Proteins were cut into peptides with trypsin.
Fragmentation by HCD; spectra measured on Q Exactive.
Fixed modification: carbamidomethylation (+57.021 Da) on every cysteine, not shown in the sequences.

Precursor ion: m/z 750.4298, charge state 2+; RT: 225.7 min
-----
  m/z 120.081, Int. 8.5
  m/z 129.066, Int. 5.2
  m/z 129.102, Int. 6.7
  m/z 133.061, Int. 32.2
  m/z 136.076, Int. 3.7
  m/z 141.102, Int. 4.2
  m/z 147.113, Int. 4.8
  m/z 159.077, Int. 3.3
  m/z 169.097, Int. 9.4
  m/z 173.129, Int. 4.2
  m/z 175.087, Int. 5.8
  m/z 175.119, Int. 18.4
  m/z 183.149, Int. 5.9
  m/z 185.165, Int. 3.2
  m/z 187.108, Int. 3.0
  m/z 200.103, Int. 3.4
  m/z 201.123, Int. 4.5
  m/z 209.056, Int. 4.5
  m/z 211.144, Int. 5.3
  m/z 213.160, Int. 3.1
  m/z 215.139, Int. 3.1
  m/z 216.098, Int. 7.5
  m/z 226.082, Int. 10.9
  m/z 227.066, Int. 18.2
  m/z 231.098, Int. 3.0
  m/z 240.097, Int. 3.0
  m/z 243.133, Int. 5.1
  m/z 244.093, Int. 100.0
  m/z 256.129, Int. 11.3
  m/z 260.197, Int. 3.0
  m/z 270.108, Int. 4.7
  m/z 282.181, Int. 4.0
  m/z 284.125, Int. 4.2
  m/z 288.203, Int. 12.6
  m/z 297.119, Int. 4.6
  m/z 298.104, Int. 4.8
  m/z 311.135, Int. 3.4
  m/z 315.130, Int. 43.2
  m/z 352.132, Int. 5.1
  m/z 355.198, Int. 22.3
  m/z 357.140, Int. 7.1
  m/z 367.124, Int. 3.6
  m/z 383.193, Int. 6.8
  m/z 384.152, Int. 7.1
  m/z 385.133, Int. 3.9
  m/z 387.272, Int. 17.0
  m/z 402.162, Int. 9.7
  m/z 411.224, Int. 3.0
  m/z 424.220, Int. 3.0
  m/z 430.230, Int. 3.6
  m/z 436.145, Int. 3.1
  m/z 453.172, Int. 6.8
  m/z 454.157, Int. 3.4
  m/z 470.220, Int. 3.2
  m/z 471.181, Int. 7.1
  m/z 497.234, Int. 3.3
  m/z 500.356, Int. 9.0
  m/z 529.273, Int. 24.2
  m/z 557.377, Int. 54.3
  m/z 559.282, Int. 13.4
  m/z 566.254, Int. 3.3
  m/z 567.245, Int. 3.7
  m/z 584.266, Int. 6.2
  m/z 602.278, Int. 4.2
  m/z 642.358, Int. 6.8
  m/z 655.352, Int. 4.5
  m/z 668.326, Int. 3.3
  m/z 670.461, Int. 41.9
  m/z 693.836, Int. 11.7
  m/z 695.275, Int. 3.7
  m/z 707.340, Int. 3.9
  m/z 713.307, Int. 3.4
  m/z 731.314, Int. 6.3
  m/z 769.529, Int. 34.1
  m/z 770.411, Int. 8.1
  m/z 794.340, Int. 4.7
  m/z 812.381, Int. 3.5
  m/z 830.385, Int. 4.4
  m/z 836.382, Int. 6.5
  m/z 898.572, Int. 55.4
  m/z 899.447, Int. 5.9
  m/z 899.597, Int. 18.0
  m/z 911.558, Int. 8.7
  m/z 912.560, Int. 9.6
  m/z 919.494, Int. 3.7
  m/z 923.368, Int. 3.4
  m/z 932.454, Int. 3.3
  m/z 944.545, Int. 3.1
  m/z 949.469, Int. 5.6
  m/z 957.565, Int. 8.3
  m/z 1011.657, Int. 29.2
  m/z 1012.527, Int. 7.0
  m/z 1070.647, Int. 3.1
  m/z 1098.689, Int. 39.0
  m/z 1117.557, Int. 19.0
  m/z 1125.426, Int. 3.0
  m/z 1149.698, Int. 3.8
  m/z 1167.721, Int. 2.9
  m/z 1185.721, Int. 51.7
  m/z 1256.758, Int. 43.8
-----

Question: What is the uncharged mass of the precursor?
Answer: It is 1498.845 Da, since (m/z − 1.00728) × 2 gives that value.

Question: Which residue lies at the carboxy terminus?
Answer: R (arginine).

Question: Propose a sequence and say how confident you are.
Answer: DQASSLEVLGLVLR
Estimated confidence: 99%

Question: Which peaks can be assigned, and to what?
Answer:
159.08,AS internal
173.13,SL-CO internal
175.12,y1+
185.17,VL-CO internal
200.10,QA internal
201.12,SL internal
213.16,VL internal
215.14,LE-CO internal
216.10,a2+
226.08,b2-H2O+
227.07,b2-NH3+
243.13,LE internal
244.09,b2+
288.20,y2+
297.12,b3-H2O+
298.10,b3-NH3+
315.13,b3+
384.15,b4-H2O+
385.13,b4-NH3+
387.27,y3+
402.16,b4+
471.18,b5-H2O+
500.36,y4+
557.38,y5+
584.27,b6-H2O+
602.28,b6+
670.46,y6+
713.31,b7-H2O+
731.31,b7+
769.53,y7+
812.38,b8-H2O+
830.39,b8+
898.57,y8+
1011.66,y9+
1098.69,y10+
1167.72,y11-H2O+
1185.72,y11+
1256.76,y12+

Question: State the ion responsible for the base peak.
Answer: m/z 244.093, ion b2+, the first 2 residues (DQ), charge 1+.